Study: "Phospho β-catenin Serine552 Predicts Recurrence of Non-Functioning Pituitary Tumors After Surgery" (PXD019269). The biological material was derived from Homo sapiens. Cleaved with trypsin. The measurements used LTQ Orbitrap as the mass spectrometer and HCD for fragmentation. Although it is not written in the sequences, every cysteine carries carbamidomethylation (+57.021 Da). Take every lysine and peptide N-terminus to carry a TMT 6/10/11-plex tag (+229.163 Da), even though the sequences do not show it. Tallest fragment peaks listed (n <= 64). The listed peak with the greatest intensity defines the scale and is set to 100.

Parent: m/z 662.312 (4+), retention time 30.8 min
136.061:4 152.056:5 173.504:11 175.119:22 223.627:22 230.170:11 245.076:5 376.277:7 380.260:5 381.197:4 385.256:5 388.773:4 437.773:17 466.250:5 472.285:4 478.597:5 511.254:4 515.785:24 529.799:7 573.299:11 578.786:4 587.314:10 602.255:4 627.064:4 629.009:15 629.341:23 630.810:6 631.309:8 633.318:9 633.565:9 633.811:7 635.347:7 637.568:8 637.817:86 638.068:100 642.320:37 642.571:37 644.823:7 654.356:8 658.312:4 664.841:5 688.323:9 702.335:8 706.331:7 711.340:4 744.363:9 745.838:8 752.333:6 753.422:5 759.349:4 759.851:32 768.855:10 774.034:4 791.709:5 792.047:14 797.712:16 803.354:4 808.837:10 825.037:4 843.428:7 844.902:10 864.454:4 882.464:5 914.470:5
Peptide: TAKDS(+79.97)DDDDDVAVTVDRDR [98%]
Intensity explained: 59% | Cleavages seen: 12 of 18 | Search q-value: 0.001 | Protein's organism: Homo sapiens | Precursor neutral mass: 2645.219 Da
Ions assigned: 175.119 -> y1, 223.627 -> y3++, 230.170 -> whole tag, 380.260 -> b3++, 381.197 -> y6++, 437.773 -> b4++, 466.250 -> y8++, 472.285 -> b5-H3PO4++, 515.785 -> y9++, 529.799 -> b6-H3PO4++, 573.299 -> y10++, 578.786 -> b6++, 587.314 -> b7-H3PO4++, 630.810 -> y11++, 631.309 -> y11++ isotope, 637.817 -> parent-H3PO4++++, 638.068 -> parent-H3PO4++++ isotope, 644.823 -> b8-H3PO4++, 688.323 -> y12++, 702.335 -> b9-H3PO4++, 744.363 -> y6-NH3, 745.838 -> y13++, 759.851 -> b10-H3PO4++, 803.354 -> y14++, 808.837 -> b10++, 843.428 -> y7-NH3, 844.902 -> b12-H3PO4++, 914.470 -> y8-NH3